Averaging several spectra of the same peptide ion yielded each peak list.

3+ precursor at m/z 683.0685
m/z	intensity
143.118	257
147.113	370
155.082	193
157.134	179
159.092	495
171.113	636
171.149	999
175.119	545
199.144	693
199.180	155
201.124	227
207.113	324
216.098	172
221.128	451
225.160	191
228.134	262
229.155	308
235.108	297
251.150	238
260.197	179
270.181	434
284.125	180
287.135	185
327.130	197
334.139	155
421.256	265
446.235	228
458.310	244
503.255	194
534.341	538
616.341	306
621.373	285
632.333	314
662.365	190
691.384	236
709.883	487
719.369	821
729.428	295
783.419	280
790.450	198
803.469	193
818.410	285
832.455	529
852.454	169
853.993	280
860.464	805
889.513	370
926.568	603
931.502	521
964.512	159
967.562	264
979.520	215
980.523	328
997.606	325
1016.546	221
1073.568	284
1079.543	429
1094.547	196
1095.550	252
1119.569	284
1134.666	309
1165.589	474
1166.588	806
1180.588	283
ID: IGVATSSLALHAPSQIVAAIK [99%]
Mods: none
Elemental formula: C92H159N25O27
Calculated monoisotopic mass: 2046.1837 Da
Protein: Lactose operon repressor (lacI, P03023)
Assignments:
b2	171.113
y9	926.568
b3	270.181
y1	147.113
y18²⁺	889.513
y10	997.606
y11	1134.666
y17²⁺	853.993
y20²⁺	967.562
internal-GVA	228.134
a2	143.118
y16²⁺	803.469
y2	260.197

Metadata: Sample source (organism): Escherichia coli. Fragmentation: HCD.